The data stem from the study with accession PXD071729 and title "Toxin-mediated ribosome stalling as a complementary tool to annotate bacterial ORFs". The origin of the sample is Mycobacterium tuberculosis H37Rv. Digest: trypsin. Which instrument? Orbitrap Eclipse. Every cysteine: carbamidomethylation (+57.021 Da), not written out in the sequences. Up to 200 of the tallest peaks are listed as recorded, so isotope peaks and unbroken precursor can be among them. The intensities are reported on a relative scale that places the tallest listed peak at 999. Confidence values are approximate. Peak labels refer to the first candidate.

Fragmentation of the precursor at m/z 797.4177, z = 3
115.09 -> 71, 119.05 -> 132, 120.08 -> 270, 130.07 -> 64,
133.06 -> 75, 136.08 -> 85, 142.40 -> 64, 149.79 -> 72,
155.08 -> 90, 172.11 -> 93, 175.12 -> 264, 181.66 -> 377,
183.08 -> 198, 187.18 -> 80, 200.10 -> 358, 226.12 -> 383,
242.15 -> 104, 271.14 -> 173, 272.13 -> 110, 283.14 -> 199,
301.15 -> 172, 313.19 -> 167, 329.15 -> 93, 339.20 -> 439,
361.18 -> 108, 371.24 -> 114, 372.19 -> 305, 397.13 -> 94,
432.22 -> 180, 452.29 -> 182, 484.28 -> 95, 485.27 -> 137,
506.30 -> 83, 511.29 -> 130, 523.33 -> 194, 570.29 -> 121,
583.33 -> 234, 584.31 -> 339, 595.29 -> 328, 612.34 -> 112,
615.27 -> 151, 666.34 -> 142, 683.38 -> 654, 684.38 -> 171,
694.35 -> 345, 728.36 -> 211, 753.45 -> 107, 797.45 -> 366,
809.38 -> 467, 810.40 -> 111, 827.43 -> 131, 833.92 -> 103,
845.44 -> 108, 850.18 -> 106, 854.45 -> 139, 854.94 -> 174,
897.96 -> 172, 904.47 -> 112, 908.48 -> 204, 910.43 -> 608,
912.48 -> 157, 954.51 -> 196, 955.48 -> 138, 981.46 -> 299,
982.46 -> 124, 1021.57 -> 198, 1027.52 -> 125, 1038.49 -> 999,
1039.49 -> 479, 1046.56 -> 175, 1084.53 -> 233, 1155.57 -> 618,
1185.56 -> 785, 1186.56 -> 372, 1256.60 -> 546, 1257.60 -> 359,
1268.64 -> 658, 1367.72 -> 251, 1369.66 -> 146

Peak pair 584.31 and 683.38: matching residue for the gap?
Spacing 99.07 -> valine (V), residue mass 99.07.

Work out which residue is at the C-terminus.
Arginine (R)

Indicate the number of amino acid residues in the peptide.
Length: 23 residues.

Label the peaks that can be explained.
175.12	y_1 +R
361.18	y_3 +AD
432.22	y_4 +A
595.29	y_5 +Y
694.35	y_6 +V
809.38	y_7 +D
910.43	y_8 +T
981.46	y_9 +A
1038.49	y_10 +G
1185.56	y_11 +F
1256.60	y_12 +A
1369.66	y_13 +L
200.10	b_2 +AQ
271.14	b_3 +A
584.31	b_6 +EAL
683.38	b_7 +V
908.48	b_9 +PQ
1021.57	b_10 +L
845.44	y_16-H2O++
183.08	b_2-NH3
666.34	b_7-NH3
172.11	a_2
226.12	internal-PQ
242.15	internal-QL
272.13	internal-AEA
329.15	internal-QAE
339.20	internal-PQL
452.29	internal-PQLL
523.33	internal-PQLLA
120.08	imm. F
136.08	imm. Y
684.38	b_7 isotope
982.46	y_9 isotope
1039.49	y_10 isotope
1186.56	y_11 isotope
1257.60	y_12 isotope

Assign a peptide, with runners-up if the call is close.
AQAEALVPQLLAFGATDVYAADR (0.99)
Further peaks fit a co-eluting peptide: ATQALLQADLVLAEQVISDHEK, charge 3, m/z 798.10; its peaks: b_3 301.15, b_4 372.19, b_5 485.27, y_5 615.27, y_6 728.36, b_8 797.45, b_9 912.48, y_8 955.48, y_9 1084.53, y_10 1155.57, y_11 1268.64, y_12 1367.72